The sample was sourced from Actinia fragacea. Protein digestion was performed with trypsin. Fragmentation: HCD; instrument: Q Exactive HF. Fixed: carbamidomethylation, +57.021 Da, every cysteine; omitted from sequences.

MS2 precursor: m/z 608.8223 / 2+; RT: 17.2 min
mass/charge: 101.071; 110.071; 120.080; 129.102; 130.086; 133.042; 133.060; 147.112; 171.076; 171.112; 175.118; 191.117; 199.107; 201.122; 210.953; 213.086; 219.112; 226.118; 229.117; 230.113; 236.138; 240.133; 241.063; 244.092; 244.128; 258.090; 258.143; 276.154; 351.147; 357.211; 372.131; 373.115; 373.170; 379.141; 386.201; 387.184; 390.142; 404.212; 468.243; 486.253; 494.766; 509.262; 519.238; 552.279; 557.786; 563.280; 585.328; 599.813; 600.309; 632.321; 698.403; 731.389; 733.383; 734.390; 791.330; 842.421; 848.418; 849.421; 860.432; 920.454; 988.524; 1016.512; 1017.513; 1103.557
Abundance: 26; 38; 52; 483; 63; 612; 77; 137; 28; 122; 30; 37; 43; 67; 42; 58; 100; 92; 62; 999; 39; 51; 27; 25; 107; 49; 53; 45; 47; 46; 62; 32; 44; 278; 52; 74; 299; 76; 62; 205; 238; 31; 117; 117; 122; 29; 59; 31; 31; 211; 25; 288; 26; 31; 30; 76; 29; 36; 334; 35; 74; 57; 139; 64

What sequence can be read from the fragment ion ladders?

From precursor m/z 608.8223 and charge 2+, the neutral mass comes to 1215.630 Da.

y ions, from the C-terminus, starting at water plus a proton (19.018):
y1 147.112: +128.094 = K
y2 276.154: +129.042 = E
y3 404.212: +128.058 = Q
y4 519.238: +115.026 = D
y5 632.321: +113.083 = L/I
y6 731.389: +99.068 = V
y7 860.432: +129.043 = E
y8 988.524: +128.092 = K
y9 1103.557: +115.033 = D
Last y ion to MH+: 113.08 = L/I

Here is the b series, read from the N-terminus and starting from a proton (1.007):
b2 229.117: +228.110 = maybe D + L/I, or E + V, or M + P; order not shown
b3 357.211: +128.094 = K
b4 486.253: +129.042 = E
b6 698.403: +212.150 = maybe L/I + V; order not shown

Spectrum assigned to LDKEVLDQEK (calc. 1215.635 Da). The masses do not tell L from I, so that choice is not read from the ladders.

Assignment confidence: 0.99
Ion assignments:
| m/z | ion |
|---|---|
| 147.112 | y1 +K |
| 276.154 | y2 +E |
| 404.212 | y3 +Q |
| 519.238 | y4 +D |
| 632.321 | y5 +L |
| 731.389 | y6 +V |
| 860.432 | y7 +E |
| 988.524 | y8 +K |
| 494.766 | y8(2+) |
| 1103.557 | y9 +D |
| 552.279 | y9(2+) |
| 229.117 | b2 +LD |
| 357.211 | b3 +K |
| 486.253 | b4 +E |
| 698.403 | b6 +VL |
| 129.102 | y1-H2O |
| 130.086 | y1-NH3 |
| 258.143 | y2-H2O |
| 386.201 | y3-H2O |
| 387.184 | y3-NH3 |
| 842.421 | y7-H2O |
| 468.243 | b4-H2O |
| 201.122 | a2 |
| 599.813 | precursor-H2O(2+) |
| 600.309 | precursor-NH3(2+) |
| 373.170 | DKE internal |
| 101.071 | imm(Q) |